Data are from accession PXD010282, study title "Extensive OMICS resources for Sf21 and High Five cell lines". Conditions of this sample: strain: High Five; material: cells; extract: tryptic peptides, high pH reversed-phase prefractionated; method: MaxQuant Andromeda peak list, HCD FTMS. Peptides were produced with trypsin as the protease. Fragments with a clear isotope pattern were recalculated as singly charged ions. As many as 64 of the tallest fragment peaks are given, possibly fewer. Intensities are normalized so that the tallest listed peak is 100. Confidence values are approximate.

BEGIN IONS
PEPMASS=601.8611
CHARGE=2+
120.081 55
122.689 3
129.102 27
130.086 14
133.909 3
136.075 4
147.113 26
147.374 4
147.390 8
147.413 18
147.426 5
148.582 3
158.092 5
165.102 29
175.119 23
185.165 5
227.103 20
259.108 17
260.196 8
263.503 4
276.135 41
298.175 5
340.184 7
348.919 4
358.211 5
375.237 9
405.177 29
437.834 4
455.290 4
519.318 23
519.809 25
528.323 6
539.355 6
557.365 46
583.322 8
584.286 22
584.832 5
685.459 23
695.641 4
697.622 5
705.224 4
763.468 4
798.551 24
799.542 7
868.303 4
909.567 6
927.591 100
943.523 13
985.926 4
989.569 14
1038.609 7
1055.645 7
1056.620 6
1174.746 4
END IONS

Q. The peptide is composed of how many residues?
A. Its length is 10 residues.

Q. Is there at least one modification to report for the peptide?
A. Nope.

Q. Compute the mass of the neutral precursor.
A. Mass (neutral) 1201.708 Da, computed as (m/z − 1.00728) × 2.

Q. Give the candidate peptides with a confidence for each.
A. FQELKPSILK, probability 99%

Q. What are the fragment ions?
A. 120.081 F immonium; 129.102 y1-H2O; 130.086 y1-NH3; 147.113 y1; 259.108 b2-NH3; 260.196 y2; 276.135 b2; 298.175 internal PSI; 405.177 b3; 455.290 y8-H2O²⁺; 519.318 y9-H2O²⁺; 519.809 b9-H2O²⁺; 528.323 y9²⁺; 539.355 y5-H2O; 557.365 y5; 685.459 y6; 798.551 y7; 909.567 y8-H2O; 927.591 y8; 943.523 b8; 1038.609 b9-H2O; 1055.645 y9; 1056.620 b9

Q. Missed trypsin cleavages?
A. No.